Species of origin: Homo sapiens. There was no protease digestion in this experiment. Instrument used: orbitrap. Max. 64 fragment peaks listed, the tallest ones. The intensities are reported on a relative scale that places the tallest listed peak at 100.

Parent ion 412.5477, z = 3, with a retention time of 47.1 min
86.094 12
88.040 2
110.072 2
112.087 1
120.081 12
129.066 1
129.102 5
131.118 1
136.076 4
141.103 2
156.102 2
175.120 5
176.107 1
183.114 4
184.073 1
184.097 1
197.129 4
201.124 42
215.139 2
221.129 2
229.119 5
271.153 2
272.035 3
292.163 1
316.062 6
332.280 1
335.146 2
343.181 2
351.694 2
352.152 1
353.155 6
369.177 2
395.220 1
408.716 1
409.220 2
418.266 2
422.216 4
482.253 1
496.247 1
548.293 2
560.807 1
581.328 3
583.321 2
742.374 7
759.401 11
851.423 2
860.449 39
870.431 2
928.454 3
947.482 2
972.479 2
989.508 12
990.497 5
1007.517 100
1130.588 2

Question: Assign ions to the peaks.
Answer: 88.040 = a1 | 110.072 = immonium H | 112.087 = immonium R-NH3 | 120.081 = immonium F | 175.120 = y1 | 201.124 = a2 | 229.119 = b2 | 343.181 = y5-NH3(2+) | 351.694 = y5(2+) | 409.220 = y3 | 422.216 = y7-NH3(2+) | 548.293 = y4-NH3 | 560.807 = y9(2+) | 742.374 = y6-NH3 | 759.401 = y6 | 860.449 = y7 | 989.508 = y8-H2O | 990.497 = y8-NH3 | 1007.517 = y8

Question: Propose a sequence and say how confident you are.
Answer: DLFTGHRFSR (99%)

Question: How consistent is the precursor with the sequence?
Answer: Theory gives m/z 412.5475; the error is then +0.5 ppm.

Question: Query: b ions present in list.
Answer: b2.